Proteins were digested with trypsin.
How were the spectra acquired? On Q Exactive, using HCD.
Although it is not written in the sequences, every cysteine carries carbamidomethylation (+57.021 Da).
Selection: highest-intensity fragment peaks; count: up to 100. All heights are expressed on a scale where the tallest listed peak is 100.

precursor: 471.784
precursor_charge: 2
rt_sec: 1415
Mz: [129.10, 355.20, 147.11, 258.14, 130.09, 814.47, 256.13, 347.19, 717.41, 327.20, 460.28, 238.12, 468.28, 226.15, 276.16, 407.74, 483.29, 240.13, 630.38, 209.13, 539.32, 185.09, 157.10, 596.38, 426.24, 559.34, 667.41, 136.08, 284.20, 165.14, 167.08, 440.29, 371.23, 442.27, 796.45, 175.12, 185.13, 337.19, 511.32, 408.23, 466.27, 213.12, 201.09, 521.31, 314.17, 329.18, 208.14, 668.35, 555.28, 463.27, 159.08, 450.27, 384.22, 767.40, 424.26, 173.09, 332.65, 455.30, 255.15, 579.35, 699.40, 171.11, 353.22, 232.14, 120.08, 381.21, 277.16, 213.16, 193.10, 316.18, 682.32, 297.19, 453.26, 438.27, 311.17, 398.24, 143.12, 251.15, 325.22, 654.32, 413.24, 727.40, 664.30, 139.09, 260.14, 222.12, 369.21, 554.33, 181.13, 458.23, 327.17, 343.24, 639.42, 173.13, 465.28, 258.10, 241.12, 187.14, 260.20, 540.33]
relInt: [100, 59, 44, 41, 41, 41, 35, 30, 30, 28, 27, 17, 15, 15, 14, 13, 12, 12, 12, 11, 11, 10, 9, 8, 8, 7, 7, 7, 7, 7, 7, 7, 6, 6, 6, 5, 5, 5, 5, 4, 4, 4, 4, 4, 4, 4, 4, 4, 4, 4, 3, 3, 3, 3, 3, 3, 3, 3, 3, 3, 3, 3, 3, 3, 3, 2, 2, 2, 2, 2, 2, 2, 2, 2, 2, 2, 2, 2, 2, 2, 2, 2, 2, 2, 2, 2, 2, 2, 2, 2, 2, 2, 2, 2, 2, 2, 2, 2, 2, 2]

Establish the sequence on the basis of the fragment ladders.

Precursor m/z 471.784 at 2+ works out to 941.553 Da neutral mass.

y series, C-terminal residue first, counted from water plus a proton (19.018):
y1 147.11: +128.09 = K
y2 276.16: +129.05 = E
y3 347.19: +71.03 = A
y4 460.28: +113.09 = L/I
y5 559.34: +99.06 = V
y6 630.38: +71.04 = A
y7 717.41: +87.03 = S
y8 814.47: +97.06 = P
Last y -> MH+ (whole peptide): 128.09 = K

b ladder, starting at 1.007 for a proton, read from the N-terminus:
b2 226.15: +225.14 = a gap (could be K + P, in either order)
b4 384.22: +158.07 = a gap (could be A + S, or G + T, in either order)
b5 483.29: +99.07 = V
b6 596.38: +113.09 = L/I
b7 667.41: +71.03 = A
b8 796.45: +129.04 = E
(MH+ - H2O) less the final b ion: 128.10 = K

This spectrum was matched to KPSAVIAEK, which has a computed mass of 941.555 Da. The mass differences alone cannot distinguish L from I.

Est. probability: 99%
Peak labels: 129.10 is y1-H2O, 130.09 is y1-NH3, 143.12 is int(AV-CO), 147.11 is y1, 157.10 is int(PS-CO), 159.08 is int(SA), 167.08 is int(PS-H2O), 171.11 is int(AV), 173.09 is int(AE-CO), 185.09 is int(PS), 185.13 is int(IA), 201.09 is int(AE), 208.14 is b2-H2O, 209.13 is b2-NH3, 213.16 is int(VI), 226.15 is b2, 238.12 is int(PSA-H2O), 256.13 is int(PSA), 258.14 is y2-H2O, 276.16 is y2, 284.20 is int(AVI), 314.17 is int(IAE), 329.18 is y3-H2O, 347.19 is y3, 355.20 is int(PSAV), 371.23 is int(SAVI), 384.22 is b4, 407.74 is y8^2, 413.24 is int(VIAE), 442.27 is y4-H2O, 455.30 is a5, 460.28 is y4, 463.27 is prec-NH3^2, 465.28 is b5-H2O, 466.27 is b5-NH3, 468.28 is int(PSAVI), 483.29 is b5, 539.32 is int(PSAVIA), 559.34 is y5, 579.35 is b6-NH3, 596.38 is b6, 630.38 is y6, 639.42 is a7, 667.41 is b7, 699.40 is y7-H2O, 717.41 is y7, 796.45 is b8, 814.47 is y8